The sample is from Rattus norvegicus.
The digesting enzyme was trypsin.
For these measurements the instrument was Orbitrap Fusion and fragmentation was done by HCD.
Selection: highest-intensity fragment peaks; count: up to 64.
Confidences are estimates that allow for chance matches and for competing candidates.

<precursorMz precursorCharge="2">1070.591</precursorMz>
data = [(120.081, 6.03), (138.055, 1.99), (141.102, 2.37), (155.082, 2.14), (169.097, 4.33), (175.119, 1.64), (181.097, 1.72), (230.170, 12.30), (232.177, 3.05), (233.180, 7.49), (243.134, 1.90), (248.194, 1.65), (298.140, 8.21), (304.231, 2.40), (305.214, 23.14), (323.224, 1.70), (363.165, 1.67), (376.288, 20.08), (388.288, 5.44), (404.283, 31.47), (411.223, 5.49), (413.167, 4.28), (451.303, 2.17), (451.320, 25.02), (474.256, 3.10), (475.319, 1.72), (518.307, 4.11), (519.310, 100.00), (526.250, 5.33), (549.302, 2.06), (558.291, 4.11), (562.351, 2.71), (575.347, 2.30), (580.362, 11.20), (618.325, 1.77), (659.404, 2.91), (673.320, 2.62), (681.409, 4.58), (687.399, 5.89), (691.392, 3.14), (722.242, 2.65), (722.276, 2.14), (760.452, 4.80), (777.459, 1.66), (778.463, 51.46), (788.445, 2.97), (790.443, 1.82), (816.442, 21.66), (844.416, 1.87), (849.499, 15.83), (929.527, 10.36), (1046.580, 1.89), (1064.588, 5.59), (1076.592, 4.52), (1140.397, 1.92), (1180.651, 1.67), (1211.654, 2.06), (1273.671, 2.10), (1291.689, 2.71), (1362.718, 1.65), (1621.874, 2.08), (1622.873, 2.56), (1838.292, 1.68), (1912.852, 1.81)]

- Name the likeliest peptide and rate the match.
  [+304.2071]-VDPAELFSQAPTEK[+304.2071]
Match confidence: very high, 99%

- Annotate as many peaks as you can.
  {"120.081": "immonium F", "141.102": "internal PA-CO", "169.097": "internal PA", "243.134": "internal EL", "298.140": "internal PAE", "305.214": "intact tag", "363.165": "internal FSQ", "376.288": "a1", "404.283": "b1", "411.223": "internal PAEL", "413.167": "internal DPAE", "451.320": "y1", "519.310": "b2", "558.291": "internal PAELF", "562.351": "y2-H2O", "580.362": "y2", "659.404": "a4", "681.409": "y3", "687.399": "b4", "760.452": "y4-H2O", "778.463": "y4", "788.445": "a5", "816.442": "b5", "849.499": "y5", "929.527": "b6", "1046.580": "y7-H2O", "1064.588": "y7", "1076.592": "b7", "1211.654": "y8", "1273.671": "b9-H2O", "1291.689": "b9", "1362.718": "b10", "1621.874": "y12", "1622.873": "y12 M+1"}

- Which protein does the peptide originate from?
  DNA topoisomerase (Top3b, D4A9Z2), residues 76 to 89.

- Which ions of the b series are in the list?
  b1, b2, b4, b5, b6, b7, b9 and b10.

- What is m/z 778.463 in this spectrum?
  m/z 778.463, ion y4, the last 4 residues (PTEK), charge 1+.

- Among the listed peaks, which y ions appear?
  y1, y2, y3, y4, y5, y7, y8 and y12.